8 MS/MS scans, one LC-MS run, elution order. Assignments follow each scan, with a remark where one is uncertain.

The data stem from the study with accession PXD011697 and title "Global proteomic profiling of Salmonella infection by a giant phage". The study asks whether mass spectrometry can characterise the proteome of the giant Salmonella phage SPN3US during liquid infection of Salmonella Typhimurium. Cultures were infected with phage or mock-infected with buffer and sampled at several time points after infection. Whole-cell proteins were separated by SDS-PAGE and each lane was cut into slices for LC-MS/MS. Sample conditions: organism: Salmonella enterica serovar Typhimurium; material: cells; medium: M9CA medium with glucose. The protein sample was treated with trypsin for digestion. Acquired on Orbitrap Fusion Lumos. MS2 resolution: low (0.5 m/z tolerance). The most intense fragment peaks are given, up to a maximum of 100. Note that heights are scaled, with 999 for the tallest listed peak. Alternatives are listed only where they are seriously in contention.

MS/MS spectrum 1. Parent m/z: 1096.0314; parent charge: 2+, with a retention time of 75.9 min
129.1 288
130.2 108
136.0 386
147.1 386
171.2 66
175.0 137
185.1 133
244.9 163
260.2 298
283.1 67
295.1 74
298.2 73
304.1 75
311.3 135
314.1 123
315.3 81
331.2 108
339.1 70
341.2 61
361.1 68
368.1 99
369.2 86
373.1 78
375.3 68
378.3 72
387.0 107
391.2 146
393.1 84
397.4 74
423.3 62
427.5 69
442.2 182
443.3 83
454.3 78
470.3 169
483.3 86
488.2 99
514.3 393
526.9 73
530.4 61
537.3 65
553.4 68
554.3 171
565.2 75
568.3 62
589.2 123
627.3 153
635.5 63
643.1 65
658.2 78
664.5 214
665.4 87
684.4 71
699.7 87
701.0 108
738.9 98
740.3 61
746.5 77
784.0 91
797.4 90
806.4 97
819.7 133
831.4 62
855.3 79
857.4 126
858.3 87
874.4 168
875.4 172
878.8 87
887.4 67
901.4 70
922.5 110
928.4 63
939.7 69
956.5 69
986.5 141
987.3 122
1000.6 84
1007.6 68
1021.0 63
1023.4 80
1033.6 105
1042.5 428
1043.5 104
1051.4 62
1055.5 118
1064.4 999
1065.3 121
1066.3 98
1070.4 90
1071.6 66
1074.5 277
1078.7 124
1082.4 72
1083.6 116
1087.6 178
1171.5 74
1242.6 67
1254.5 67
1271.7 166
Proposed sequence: (+26.02)-TGEQFERPVTVGYM(+15.99)YMLK (good)
Cleavages seen: 11 of 17
Fragment assignments:
* 129.1 = y1-H2O+
* 136.0 = imm(Y)
* 147.1 = y1+
* 185.1 = b2+
* 260.2 = y2+
* 314.1 = b3+
* 373.1 = y3-H2O+
* 391.2 = y3+
* 442.2 = b4+
* 537.3 = y4-NH3+
* 554.3 = y4+
* 589.2 = b5+
* 664.5 = b12++
* 857.4 = b7-NH3+
* 858.3 = b7-NH3+ M+1
* 874.4 = b7+
* 939.7 = y15++
* 1042.5 = a9+
* 1171.5 = b10+
* 1242.6 = a11+

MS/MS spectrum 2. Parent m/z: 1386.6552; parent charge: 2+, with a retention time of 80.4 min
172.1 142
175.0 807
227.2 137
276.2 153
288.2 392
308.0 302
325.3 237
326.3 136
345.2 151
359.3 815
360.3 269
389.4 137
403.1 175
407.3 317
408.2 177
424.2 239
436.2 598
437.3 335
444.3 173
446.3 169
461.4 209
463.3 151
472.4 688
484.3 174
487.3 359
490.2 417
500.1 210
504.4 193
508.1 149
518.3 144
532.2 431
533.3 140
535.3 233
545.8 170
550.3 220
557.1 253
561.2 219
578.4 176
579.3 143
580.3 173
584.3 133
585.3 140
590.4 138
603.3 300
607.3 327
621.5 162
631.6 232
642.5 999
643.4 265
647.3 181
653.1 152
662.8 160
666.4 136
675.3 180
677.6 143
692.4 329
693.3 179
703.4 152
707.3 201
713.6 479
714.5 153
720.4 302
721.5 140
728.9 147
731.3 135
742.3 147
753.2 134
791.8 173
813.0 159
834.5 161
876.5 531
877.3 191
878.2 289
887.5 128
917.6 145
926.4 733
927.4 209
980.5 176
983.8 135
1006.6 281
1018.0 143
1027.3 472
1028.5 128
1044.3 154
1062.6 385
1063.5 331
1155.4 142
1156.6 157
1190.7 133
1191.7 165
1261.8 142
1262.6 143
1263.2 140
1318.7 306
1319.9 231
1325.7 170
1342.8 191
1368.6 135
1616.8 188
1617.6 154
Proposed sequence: LTGYDAVC(+57.02)M(+15.99)QPN(+0.98)SGAQGEYAGLLAIR (speculative); alternatively LTGYDAVC(+57.02)M(+15.99)Q(+0.98)PNSGAQGEYAGLLAIR (speculative)
The doubt is over which residue is modified.
Fragment assignments (top candidate):
* 175.0 = y1+
* 288.2 = y2+
* 359.3 = y3+
* 360.3 = y3+ M+1
* 407.3 = a4+
* 472.4 = y4+
* 532.2 = b5-H2O+
* 533.3 = b5-H2O+ M+1
* 550.3 = b5+
* 585.3 = y5+
* 603.3 = b6-H2O+
* 642.5 = y6+
* 643.4 = y6+ M+1
* 692.4 = a7+
* 703.4 = y14++ or b7-NH3+
* 713.6 = y7+
* 714.5 = y7+ M+1
* 720.4 = b7+
* 721.5 = b7+ M+1
* 876.5 = y8+
* 1027.3 = y19++ or b9+
* 1062.6 = y10+
* 1155.4 = b10+
* 1190.7 = y11+
* 1261.8 = y12+
* 1318.7 = y13+
* 1319.9 = y13+ M+1

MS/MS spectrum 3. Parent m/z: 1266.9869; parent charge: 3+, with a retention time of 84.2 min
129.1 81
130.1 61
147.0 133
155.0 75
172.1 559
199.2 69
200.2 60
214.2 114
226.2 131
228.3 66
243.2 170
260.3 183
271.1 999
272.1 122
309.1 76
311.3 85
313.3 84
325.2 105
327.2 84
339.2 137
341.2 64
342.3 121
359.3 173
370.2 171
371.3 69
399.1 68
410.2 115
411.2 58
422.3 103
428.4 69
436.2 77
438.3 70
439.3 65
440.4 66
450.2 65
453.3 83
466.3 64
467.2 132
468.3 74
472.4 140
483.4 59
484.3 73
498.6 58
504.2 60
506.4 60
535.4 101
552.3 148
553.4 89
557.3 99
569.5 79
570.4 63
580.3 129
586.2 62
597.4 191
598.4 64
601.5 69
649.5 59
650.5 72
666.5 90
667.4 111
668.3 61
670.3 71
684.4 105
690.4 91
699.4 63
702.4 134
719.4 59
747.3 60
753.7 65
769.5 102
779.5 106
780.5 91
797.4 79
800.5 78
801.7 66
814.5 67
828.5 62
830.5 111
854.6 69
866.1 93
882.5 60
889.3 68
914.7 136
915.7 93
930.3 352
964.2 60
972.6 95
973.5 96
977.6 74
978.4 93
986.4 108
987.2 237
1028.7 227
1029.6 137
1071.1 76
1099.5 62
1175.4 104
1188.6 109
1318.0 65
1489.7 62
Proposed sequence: GNVVNLSLGFSH(+57.02)PVDHQLPAGITAEC(+57.02)PTQTEIVLK (tentative); alternatively GNVVNLSLGFSHPVDH(+57.02)QLPAGITAEC(+57.02)PTQTEIVLK (speculative)
The doubt is over which residue is modified.
Fragment assignments (top candidate):
* 129.1 = y1-H2O+
* 147.0 = y1+
* 155.0 = b2-NH3+
* 172.1 = b2+
* 243.2 = a3+ or y2-NH3+
* 260.3 = y2+
* 271.1 = b3+
* 359.3 = y3+
* 370.2 = b4+
* 467.2 = b5-NH3+
* 472.4 = y4+
* 484.3 = b5+
* 580.3 = b6-NH3+
* 597.4 = b6+
* 598.4 = b6+ M+1
* 601.5 = y5+
* 667.4 = b7-NH3+
* 668.3 = b7-NH3+ M+1
* 684.4 = b7+
* 690.4 = b13++ or b19+++
* 702.4 = y6+
* 769.5 = a8+
* 779.5 = b8-H2O+
* 830.5 = y7+
* 854.6 = b9+
* 866.1 = b16++ or y16++
* 914.7 = y17++
* 930.3 = b17++
* 986.4 = b18++
* 1028.7 = y9+
* 1029.6 = y9+ M+1
* 1188.6 = y10+
* 1489.7 = y13+

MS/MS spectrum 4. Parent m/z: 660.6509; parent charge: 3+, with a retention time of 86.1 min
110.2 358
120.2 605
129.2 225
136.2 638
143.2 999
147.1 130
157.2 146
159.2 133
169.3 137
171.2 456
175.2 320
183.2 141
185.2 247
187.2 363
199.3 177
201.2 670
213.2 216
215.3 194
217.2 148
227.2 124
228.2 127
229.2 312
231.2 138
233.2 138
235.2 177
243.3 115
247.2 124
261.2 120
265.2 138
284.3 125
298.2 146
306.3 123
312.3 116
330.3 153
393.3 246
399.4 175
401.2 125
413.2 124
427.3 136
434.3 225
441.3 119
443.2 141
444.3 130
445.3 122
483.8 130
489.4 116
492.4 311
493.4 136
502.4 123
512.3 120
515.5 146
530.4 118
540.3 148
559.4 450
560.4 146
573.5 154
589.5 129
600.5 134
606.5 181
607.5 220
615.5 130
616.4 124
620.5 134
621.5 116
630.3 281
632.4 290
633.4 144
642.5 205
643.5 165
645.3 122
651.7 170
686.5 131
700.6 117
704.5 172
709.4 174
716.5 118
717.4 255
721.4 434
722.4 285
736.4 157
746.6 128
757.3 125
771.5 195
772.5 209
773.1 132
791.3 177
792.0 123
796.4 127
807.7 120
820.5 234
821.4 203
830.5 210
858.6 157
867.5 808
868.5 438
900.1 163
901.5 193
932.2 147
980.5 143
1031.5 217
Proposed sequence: DLSELSTYSYVDNVAFR with an M+1 precursor (firm)
Cleavages seen: 8 of 16
Fragment assignments:
* 120.2 = imm(F)
* 136.2 = imm(Y)
* 157.2 = y1-H2O+
* 175.2 = y1+
* 201.2 = a2+
* 229.2 = b2+
* 298.2 = b3-H2O+
* 393.3 = y3+
* 492.4 = y4+
* 493.4 = y4+ M+1
* 540.3 = b5-H2O+
* 606.5 = y5+
* 645.3 = b6+
* 721.4 = y6+
* 820.5 = y7+

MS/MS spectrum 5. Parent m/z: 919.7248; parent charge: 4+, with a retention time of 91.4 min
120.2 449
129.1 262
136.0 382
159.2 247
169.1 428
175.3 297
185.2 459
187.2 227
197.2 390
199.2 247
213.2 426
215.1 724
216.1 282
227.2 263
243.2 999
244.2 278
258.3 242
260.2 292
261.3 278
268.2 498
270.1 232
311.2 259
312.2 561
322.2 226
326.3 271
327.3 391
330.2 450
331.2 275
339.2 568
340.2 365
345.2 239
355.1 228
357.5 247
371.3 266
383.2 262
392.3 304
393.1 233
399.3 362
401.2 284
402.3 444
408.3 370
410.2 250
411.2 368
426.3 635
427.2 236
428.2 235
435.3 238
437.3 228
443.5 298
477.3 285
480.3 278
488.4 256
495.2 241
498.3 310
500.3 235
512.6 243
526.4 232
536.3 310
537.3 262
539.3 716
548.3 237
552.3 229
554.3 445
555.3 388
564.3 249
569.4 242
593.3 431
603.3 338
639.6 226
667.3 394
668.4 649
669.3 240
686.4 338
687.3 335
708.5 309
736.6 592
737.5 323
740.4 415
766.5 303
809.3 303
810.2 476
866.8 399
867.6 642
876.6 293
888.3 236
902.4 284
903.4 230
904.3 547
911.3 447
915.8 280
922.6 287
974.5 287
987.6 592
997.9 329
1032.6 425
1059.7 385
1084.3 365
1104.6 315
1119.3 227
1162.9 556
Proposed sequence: IESVTGVPVAASQLSASW(+31.99)QNFGPTLEAHNIHAALK (fair)
Fragment assignments:
* 120.2 = imm(F)
* 129.1 = y1-H2O+
* 215.1 = a2+
* 243.2 = b2+
* 260.2 = y2+
* 270.1 = y5++
* 330.2 = b3+
* 402.3 = y4+
* 539.3 = y5+
* 552.3 = y10++
* 686.4 = b7+
* 766.5 = y7+
* 974.5 = y9+
* 997.9 = y28+++
* 1119.3 = y20++
* 1162.9 = y21++

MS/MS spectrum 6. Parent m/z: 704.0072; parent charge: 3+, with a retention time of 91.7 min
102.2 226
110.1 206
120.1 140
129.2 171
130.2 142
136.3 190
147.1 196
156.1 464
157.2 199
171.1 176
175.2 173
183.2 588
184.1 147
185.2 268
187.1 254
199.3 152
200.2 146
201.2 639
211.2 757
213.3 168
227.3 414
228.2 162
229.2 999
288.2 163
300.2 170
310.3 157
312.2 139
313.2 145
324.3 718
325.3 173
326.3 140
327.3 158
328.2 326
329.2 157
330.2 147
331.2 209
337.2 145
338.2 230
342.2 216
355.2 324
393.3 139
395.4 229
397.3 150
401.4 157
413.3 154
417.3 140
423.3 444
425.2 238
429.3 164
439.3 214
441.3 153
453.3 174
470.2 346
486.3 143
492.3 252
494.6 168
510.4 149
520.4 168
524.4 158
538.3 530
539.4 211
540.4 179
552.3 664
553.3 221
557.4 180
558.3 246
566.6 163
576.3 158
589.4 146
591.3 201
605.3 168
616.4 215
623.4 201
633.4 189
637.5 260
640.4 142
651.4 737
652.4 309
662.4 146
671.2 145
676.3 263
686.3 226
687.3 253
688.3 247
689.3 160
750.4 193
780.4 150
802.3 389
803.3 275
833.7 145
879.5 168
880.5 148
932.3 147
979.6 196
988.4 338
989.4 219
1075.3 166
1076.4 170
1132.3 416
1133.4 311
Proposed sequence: LDVPLLVEVGSGENW(+31.99)DQAH (tentative); alternatively IDVPLLVEVGSGENW(+31.99)DQAH (tentative)
Mass alone cannot separate the I and L versions.
Fragment assignments (top candidate):
* 110.1 = imm(H)
* 156.1 = y1+
* 201.2 = a2+
* 227.3 = y2+
* 229.2 = b2+
* 300.2 = a3+
* 328.2 = b3+
* 337.2 = y3-H2O+
* 338.2 = y3-NH3+
* 355.2 = y3+
* 397.3 = a4+
* 425.2 = b4+
* 470.2 = y4+
* 538.3 = b5+ or y9++
* 616.4 = y11++
* 633.4 = b6-H2O+
* 651.4 = b6+
* 652.4 = b6+ M+1
* 671.2 = y5-NH3+
* 688.3 = y5+
* 750.4 = b7+
* 802.3 = y6+
* 879.5 = b8+
* 988.4 = y8+
* 989.4 = y8+ M+1
* 1075.3 = y9+
* 1132.3 = y10+
* 1133.4 = y10+ M+1

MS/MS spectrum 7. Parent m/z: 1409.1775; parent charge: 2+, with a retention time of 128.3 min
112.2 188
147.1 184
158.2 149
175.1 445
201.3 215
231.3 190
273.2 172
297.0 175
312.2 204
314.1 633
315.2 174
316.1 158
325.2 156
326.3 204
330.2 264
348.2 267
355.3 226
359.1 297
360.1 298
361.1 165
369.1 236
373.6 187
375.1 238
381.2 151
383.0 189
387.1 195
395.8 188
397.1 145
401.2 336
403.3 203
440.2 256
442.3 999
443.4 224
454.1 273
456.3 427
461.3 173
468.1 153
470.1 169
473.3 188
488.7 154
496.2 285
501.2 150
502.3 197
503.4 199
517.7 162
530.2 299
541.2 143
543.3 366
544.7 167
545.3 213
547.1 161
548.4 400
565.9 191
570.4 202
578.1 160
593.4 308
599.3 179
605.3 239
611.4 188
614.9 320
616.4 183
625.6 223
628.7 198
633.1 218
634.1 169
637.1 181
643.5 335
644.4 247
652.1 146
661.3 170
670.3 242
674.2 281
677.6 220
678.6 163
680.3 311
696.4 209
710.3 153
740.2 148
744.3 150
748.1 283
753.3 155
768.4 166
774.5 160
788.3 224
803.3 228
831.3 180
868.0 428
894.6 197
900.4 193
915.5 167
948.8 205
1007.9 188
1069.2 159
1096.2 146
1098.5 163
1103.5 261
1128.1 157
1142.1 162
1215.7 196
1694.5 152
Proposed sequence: AEIFSLFAENNMELTDSTM(+15.99)LTPGLR with an M+1 precursor (speculative); alternatively AEIFSLFAENNMELTDSTM(+15.99)LTPGIR with an M+1 precursor (speculative); alternatively AEIFSLFAENNM(+15.99)ELTDSTMLTPGLR with an M+1 precursor (speculative)
Fragment assignments (top candidate):
* 175.1 = y1+
* 314.1 = b3+
* 442.3 = y4+
* 443.4 = y4+ M+1
* 461.3 = b4+
* 530.2 = b5-H2O+
* 543.3 = y5+
* 548.4 = b5+
* 643.5 = b6-H2O+
* 661.3 = b6+
* 803.3 = y7+

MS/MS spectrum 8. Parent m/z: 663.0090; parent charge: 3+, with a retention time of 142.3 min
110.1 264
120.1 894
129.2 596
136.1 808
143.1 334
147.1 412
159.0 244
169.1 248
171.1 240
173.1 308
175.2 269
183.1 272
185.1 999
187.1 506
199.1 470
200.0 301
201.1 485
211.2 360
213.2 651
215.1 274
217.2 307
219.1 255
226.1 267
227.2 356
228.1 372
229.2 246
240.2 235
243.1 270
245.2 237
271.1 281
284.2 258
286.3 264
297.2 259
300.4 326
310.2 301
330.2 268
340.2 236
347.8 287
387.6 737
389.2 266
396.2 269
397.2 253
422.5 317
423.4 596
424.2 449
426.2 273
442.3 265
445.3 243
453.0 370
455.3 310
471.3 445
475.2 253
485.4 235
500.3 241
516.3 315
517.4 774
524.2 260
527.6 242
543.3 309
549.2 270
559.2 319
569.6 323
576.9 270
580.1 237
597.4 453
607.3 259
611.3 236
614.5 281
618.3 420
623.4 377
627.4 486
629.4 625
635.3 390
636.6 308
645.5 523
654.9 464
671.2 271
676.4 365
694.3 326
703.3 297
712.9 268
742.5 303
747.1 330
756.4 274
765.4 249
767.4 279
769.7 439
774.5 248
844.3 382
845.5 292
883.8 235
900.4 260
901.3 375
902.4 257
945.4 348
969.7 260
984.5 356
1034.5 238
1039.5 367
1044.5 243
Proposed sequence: WITYNNPSAPKNPNLEK with an M+1 precursor (fair); alternatively FGVSAAAAVAVAAGPAEAAEEK (speculative)
The fragments do not clearly separate these candidates.
Fragment assignments (top candidate):
* 136.1 = imm(Y)
* 147.1 = y1+
* 159.0 = imm(W)
* 389.2 = y3+
* 475.2 = y13+++
* 524.2 = b9++
* 549.2 = y10++
* 654.9 = y12++
* 694.3 = b12++
* 742.5 = b13++
* 844.3 = y15++
* 900.4 = y16++